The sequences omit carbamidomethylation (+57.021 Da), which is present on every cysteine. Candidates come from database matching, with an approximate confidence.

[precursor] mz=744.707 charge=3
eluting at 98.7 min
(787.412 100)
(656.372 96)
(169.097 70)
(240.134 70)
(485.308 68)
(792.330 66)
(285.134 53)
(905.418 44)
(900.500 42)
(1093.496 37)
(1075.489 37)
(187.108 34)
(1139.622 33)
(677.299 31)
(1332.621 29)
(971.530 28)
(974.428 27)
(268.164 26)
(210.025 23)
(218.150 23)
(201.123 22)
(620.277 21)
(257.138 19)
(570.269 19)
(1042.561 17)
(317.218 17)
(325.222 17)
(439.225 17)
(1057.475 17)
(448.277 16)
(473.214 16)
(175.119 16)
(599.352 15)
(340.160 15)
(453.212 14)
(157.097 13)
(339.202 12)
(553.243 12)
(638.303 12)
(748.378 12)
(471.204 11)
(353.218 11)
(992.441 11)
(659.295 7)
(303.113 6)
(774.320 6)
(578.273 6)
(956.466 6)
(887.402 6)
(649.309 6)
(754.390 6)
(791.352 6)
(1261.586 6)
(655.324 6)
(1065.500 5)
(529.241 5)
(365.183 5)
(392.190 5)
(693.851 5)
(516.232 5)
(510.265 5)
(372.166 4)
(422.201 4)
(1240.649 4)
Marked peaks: 787.41 (y8), 656.37 (y7), 169.10 (internal PA), 240.13 (internal PAA), 485.31 (y5), 792.33 (b7), 285.13 (b2), 905.42 (b8), 900.50 (y9), 1093.50 (b10), 1075.49 (b10-H2O), 1139.62 (y12), 677.30 (b6), 1332.62 (b13), 971.53 (y10), 974.43 (b9-H2O), 268.16 (internal PAV), 218.15 (y2), 201.12 (y2-NH3), 620.28 (b5), 257.14 (a2), 1042.56 (y11), 317.22 (y3), 473.21 (b4), 599.35 (y6), 340.16 (internal GNPA), 453.21 (b8 2+), 339.20 (internal PAVA), 353.22 (internal PAAI), 992.44 (b9), 659.30 (b6-H2O), 303.11 (internal MGN), 774.32 (b7-H2O), 887.40 (b8-H2O), 649.31 (a6), 1261.59 (b12), 1065.50 (a10), 372.17 (b3)
What it could be:
  HFSTFGN(deam)LSTPAAIMGNPAVAK: confident, 99%
Mods: deamidation on N7; Molecular formula: C100H154N26O30S; Calculated monoisotopic mass: 2231.1045 Da; Explained intensity: 80%; Backbone bonds with an ion: 18 of 21; Measured neutral mass: 2231.099 Da

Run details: This sample is of Salmo salar origin. Sample details: material: blood plasma. The digest was prepared with trypsin. The mass spectrometer was Q Exactive.